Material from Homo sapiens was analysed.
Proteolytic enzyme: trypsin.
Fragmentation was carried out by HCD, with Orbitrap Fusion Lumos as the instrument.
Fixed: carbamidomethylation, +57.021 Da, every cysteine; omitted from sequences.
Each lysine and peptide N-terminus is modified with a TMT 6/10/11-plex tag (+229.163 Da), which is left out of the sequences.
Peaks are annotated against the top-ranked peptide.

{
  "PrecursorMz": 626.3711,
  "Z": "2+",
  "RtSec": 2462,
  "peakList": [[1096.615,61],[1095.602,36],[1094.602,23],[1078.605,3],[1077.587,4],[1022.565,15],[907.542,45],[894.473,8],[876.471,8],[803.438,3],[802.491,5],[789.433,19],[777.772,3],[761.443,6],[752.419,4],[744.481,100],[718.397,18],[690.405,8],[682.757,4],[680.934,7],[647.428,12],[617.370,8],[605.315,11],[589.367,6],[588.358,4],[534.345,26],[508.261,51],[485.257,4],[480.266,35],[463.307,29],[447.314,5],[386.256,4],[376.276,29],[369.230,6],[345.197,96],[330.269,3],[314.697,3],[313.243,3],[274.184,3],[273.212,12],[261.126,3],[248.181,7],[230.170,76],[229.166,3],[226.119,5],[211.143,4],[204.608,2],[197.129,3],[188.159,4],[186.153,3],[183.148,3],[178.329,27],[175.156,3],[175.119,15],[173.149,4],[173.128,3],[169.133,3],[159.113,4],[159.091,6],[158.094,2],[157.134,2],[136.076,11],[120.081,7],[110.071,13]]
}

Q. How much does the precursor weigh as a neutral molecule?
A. Neutral mass = 2 × (m/z − 1.00728) = 1250.728 Da.

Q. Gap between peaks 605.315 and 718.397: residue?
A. The spacing comes out at 113.082. That corresponds to leucine or isoleucine (L/I), residue mass 113.084.

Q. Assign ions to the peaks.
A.
* 136.076 = Imm-Y
* 183.148 = internal PL-CO
* 211.143 = internal PL
* 230.170 = cleaved tag
* 345.197 = b1
* 376.276 = y1
* 463.307 = y2
* 480.266 = a2
* 508.261 = b2
* 534.345 = y3
* 605.315 = b3
* 617.370 = precursor-H2O++
* 647.428 = y4
* 690.405 = a4
* 718.397 = b4
* 744.481 = y5
* 761.443 = a5
* 789.433 = b5
* 876.471 = b6
* 907.542 = y6

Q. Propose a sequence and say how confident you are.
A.
- DYPLASK, probability 0.99